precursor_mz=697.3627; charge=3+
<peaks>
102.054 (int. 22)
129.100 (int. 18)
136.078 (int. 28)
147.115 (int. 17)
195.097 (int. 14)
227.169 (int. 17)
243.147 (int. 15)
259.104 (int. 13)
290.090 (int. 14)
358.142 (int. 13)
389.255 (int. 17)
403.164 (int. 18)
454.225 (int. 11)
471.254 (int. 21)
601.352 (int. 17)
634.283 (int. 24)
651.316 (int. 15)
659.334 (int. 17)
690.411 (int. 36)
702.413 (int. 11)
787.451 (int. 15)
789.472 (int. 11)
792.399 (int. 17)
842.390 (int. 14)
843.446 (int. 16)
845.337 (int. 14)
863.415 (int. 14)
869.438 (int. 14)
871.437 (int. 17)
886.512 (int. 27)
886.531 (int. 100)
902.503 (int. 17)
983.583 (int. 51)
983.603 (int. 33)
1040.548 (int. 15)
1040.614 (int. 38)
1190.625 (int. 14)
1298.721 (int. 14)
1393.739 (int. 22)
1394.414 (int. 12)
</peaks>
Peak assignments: -
Likeliest peptide: unassigned
Precursor neutral mass: 2089.066 Da

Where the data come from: Species in the dataset: Pan troglodytes and Pongo pygmaeus. Protein digestion was performed with trypsin. MS used: Orbitrap Fusion.